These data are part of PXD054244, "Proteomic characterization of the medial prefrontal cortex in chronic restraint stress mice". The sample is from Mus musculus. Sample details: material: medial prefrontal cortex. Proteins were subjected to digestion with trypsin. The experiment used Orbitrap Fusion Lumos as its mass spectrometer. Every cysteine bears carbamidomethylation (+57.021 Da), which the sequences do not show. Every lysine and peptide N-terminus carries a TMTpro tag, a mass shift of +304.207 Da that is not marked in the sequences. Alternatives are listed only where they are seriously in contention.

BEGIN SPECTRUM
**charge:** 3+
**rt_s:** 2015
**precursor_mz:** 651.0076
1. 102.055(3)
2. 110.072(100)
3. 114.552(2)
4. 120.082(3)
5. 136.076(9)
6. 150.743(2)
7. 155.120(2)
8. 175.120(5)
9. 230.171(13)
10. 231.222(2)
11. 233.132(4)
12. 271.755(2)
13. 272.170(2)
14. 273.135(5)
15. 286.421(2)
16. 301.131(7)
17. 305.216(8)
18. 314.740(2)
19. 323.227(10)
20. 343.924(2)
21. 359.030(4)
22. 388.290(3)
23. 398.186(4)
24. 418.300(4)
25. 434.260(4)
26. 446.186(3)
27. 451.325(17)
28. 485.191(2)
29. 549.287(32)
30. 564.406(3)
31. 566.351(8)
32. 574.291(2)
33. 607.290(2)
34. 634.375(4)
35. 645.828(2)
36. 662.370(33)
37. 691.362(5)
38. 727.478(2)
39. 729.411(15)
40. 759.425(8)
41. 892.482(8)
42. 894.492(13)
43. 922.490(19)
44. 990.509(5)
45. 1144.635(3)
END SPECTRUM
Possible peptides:
* EDLPYHYYDK: 0.90
Mods: only the fixed ones
Formula: C79[13C]14H133N15[15N]4O26
Mass error: -0.5 ppm
Source protein: Alpha-N-acetylneuraminate alpha-2,8-sialyltransferase ST8SIA3 (St8sia3, Q64689)
Position in protein: 332-341
Neutral mass: 1950.001 Da
Stretches of unproven order: none
Peak labels: 102.06 is immonium E | 110.07 is immonium H | 136.08 is immonium Y | 273.14 is int. YH-CO | 301.13 is int. YH | 305.22 is cleaved tag | 398.19 is int. PYH | 434.26 is b1 | 451.33 is y1 | 549.29 is b2 | 566.35 is y2 | 634.38 is a3 | 662.37 is b3 | 729.41 is y3 | 759.43 is b4 | 892.48 is y4 | 894.49 is a5 | 922.49 is b5